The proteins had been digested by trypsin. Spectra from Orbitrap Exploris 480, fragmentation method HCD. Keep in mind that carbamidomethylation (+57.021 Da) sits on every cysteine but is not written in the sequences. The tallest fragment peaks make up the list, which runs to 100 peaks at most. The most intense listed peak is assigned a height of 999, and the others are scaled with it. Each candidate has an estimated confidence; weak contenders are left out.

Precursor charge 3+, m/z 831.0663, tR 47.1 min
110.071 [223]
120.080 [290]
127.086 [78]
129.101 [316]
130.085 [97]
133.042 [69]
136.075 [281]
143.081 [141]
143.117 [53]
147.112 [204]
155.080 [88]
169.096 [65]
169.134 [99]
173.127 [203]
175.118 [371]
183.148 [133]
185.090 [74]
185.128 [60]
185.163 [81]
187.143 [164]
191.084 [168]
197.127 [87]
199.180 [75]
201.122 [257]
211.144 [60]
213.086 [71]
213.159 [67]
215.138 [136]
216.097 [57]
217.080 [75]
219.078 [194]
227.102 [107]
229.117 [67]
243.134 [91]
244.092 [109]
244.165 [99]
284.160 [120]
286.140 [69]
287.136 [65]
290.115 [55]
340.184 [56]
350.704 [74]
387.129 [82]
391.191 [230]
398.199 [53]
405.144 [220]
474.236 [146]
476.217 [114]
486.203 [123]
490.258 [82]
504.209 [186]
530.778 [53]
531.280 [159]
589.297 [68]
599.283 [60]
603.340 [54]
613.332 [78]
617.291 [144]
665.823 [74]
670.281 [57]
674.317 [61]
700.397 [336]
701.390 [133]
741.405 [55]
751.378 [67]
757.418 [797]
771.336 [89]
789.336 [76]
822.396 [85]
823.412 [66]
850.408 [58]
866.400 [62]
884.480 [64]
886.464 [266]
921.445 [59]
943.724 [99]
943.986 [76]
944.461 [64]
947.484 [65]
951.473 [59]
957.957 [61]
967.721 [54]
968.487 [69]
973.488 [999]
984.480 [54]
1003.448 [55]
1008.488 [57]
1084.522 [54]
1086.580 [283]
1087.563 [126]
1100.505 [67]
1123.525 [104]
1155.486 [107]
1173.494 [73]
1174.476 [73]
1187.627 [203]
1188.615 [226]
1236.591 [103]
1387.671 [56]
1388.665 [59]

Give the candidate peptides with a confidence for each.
{"SMADVLGDGGNSSLTISEGPIVSER": "99%"}

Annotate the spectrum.
y1 +R 175.118
y3 +SE 391.191
y4 +V 490.258
y5 +I 603.340
y6 +P 700.397
y6^2 350.704
y7 +G 757.418
y8 +E 886.464
y9 +S 973.488
y10 +I 1086.580
y11 +T 1187.627
y16^2 823.412
b2 +SM 219.078
b3 +A 290.115
b4 +D 405.144
b5 +V 504.209
b6 +L 617.291
b7 +G 674.317
b8 +D 789.336
y2-NH3 287.136
b4-H2O 387.129
b5-H2O 486.203
b6-H2O 599.283
b8-H2O 771.336
b13-H2O 1173.494
b13-NH3 1174.476
a2 191.084
a5 476.217
a6 589.297
internal-GP-CO 127.086
internal-GP 155.080
internal-SL-CO 173.127
internal-PI-CO 183.148
internal-VL-CO 185.163
internal-LT-CO 187.143
internal-LT-H2O 197.127
internal-SL 201.122
internal-PI 211.144
internal-VL 213.159
internal-LT 215.138
internal-SE 217.080
internal-ADV 286.140

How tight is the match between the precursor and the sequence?
The calculated m/z is 831.0709, so the error is -5.5 ppm.

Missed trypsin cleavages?
Zero.

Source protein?
Protein ELYS (AHCTF1, Q8WYP5), residues 1452 to 1476.